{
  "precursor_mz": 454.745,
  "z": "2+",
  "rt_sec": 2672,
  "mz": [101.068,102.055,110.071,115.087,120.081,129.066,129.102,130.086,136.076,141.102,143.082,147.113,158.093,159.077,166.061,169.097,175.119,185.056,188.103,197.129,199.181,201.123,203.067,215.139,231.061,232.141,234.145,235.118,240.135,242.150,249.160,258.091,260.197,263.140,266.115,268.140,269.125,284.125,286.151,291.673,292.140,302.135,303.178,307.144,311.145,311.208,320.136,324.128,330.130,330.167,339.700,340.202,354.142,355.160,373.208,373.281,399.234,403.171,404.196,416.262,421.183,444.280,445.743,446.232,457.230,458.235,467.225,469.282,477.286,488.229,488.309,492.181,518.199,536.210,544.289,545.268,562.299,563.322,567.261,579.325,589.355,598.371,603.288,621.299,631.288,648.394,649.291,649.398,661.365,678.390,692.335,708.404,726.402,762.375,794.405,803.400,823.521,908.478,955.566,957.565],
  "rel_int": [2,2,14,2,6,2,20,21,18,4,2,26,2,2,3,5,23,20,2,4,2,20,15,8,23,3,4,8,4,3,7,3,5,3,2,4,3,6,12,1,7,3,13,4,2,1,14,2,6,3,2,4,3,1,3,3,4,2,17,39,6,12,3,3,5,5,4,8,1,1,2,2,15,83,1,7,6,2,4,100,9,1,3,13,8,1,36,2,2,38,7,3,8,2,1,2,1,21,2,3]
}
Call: [Gln->pyro-Glu]-QAHTDLIK [99%]
Modifications: cyclisation to pyroglutamate on the N-terminus; Explained intensity: 37%; Cleavages seen: 6 of 7; Neutral mass: 907.475 Da
Peak annotations:
110.071 → imm. H
129.102 → y1-H2O
130.086 → y1-NH3
147.113 → y1
260.197 → y2
292.140 → a3
320.136 → b3
330.167 → int(TDL)
354.142 → int(HTD)
373.281 → y3
399.234 → y7++
403.171 → b4-H2O
421.183 → b4
445.743 → precursor-H2O++
446.232 → precursor-NH3++
467.225 → int(HTDL)
488.309 → y4
518.199 → b5-H2O
536.210 → b5
589.355 → y5
621.299 → a6
631.288 → b6-H2O
649.291 → b6
708.404 → y6-H2O
762.375 → b7
908.478 → precursor

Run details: Recorded for this sample: organism: Cuerna striata; material: spermatostyles (pooled from several males); extract: SDS-PAGE gel slice, in-gel tryptic digest; fraction: gel slice 4. enzyme=trypsin. The instrument was Orbitrap Fusion Lumos.